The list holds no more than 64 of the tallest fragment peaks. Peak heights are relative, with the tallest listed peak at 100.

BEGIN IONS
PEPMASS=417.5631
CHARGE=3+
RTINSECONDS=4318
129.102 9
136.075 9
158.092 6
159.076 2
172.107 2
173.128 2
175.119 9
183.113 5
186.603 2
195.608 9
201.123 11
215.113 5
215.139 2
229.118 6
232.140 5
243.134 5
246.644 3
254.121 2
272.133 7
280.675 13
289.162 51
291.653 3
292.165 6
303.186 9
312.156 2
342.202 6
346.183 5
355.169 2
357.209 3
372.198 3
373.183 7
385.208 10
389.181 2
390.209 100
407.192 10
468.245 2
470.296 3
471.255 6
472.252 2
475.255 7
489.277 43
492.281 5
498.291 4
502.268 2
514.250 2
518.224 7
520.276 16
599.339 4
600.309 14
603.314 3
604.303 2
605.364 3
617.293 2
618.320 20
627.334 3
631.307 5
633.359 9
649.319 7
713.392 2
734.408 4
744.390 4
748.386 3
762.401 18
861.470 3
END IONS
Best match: YKDILEVTGGR
Confidence: 99%
Modified residues: none
Precursor error: +0.7 ppm
Explained intensity: 79%
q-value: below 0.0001
Neutral mass: 1249.667 Da
Fragment annotation:
m/z 175.119: y1
m/z 232.140: y2
m/z 289.162: y3
m/z 390.209: y4
m/z 195.608: y4^2
m/z 489.277: y5
m/z 618.320: y6
m/z 292.165: b2
m/z 407.192: b3
m/z 520.276: b4
m/z 633.359: b5
m/z 762.401: b6
m/z 861.470: b7
m/z 158.092: y1-NH3
m/z 215.113: y2-NH3
m/z 272.133: y3-NH3
m/z 372.198: y4-H2O
m/z 373.183: y4-NH3
m/z 186.603: y4-H2O^2
m/z 472.252: y5-NH3
m/z 600.309: y6-H2O
m/z 713.392: y7-H2O
m/z 471.255: y9-H2O^2
m/z 389.181: b3-H2O
m/z 502.268: b4-H2O
m/z 744.390: b6-H2O
m/z 492.281: a4
m/z 605.364: a5
m/z 734.408: a6
m/z 159.076: int(TG)
m/z 173.128: int(VT-CO)
m/z 183.113: int(VT-H2O)
m/z 201.123: int(VT)
m/z 215.139: int(LE-CO)
m/z 229.118: int(DI)
m/z 243.134: int(LE)
m/z 342.202: int(DIL)
m/z 470.296: int(KDIL)
m/z 136.075: imm Y

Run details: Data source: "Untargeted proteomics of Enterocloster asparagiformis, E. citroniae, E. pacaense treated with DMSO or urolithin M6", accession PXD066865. Sample conditions: material: cell lysate; treatment: vehicle (DMSO); time: 4 h. The protein sample was treated with trypsin for digestion. Data acquired on Orbitrap Fusion.